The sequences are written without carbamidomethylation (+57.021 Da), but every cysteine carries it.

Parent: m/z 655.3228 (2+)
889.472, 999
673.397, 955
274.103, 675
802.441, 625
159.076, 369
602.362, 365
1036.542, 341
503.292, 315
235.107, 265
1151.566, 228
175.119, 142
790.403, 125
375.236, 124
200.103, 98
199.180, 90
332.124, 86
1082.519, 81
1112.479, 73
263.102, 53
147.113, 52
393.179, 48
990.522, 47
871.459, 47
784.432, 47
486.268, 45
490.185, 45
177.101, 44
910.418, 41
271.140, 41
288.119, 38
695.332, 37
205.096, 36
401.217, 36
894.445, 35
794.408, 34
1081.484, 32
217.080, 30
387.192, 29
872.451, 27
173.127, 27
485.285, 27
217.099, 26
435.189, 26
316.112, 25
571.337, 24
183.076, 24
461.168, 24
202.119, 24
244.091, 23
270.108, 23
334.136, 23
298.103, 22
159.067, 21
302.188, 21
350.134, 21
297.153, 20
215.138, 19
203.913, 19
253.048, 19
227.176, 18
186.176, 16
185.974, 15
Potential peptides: {"SADFSEAVQTVR": "almost certain"}
PTMs: none
Molecular formula: C55H88N16O21
Calculated mass: 1308.6310 Da
Precursor mass error: +0.0 ppm
Bond coverage: 9 of 11
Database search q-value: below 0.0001
Source protein: Major outer membrane protein (Bd0427, Q6MQN4)
Neutral mass: 1308.631 Da
Residues whose order the peaks leave open: S1-A2, T10-V11
Interpreted peaks:
  889.472 y(8)
  673.397 y(6)
  274.103 b(3)
  802.441 y(7)
  159.076 b(2)
  602.362 y(5)
  1036.542 y(9)
  503.292 y(4)
  235.107 FS internal
  1151.566 y(10)
  175.119 y(1)
  375.236 y(3)
  332.124 DFS-H2O internal
  263.102 DF internal
  871.459 y(8)-H2O
  784.432 y(7)-H2O
  486.268 y(4)-NH3
  288.119 SEA internal
  217.080 SE internal
  872.451 y(8)-NH3
  485.285 y(4)-H2O
  217.099 FS-H2O internal
  435.189 FSEA internal
  270.108 SEA-H2O internal
  334.136 ADF internal
  350.134 DFS internal

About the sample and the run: The sample: organism: Bdellovibrio bacteriovorus; material: cells; extract: whole cell extract; method: Q Exactive, HCD, 120 min gradient. The proteins had been digested by trypsin. The experiment used HCD for fragmentation.